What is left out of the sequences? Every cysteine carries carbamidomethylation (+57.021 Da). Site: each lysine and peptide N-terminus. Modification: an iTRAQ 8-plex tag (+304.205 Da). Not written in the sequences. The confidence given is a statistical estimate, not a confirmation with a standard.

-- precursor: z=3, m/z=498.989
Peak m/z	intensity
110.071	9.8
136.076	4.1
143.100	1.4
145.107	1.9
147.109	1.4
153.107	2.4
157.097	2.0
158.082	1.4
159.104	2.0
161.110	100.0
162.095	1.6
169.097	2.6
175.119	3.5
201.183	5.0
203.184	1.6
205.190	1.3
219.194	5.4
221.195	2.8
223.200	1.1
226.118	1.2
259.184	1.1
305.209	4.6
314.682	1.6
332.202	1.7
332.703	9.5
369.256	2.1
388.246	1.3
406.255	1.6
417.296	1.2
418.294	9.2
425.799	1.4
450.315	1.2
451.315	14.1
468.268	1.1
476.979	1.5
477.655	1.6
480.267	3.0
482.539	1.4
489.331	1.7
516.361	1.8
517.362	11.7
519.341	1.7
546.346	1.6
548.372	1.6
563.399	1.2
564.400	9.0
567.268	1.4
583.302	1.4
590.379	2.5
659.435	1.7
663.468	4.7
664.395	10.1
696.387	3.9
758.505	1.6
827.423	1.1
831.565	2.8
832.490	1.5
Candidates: {"LVM[Oxidation]PAVLK": 0.99}
Modified residues: oxidation on M3
Chemical formula: C55[13C]14H123N15[15N]2O16S
Matched intensity: 25%
From protein: TOG domain-containing protein (PHATRDRAFT_49748, B7GBS0)
Precursor neutral mass: 1493.945 Da
Peak labels: {"y1": 451.315, "y2": 564.400, "y3": 663.468, "y5": 831.565, "b1": 418.294, "b2": 517.362, "b3": 664.395, "b5": 832.490, "parent-CH4SO+++": 477.655, "intact tag": 305.209}

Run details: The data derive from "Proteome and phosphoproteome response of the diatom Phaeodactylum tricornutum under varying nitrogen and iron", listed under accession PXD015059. The sample derives from Phaeodactylum tricornutum. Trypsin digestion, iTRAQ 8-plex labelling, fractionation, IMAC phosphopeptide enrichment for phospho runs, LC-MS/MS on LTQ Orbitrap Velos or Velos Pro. Experimental condition: material: cells. Enzyme: trypsin. Instrument for these spectra: LTQ Orbitrap Velos.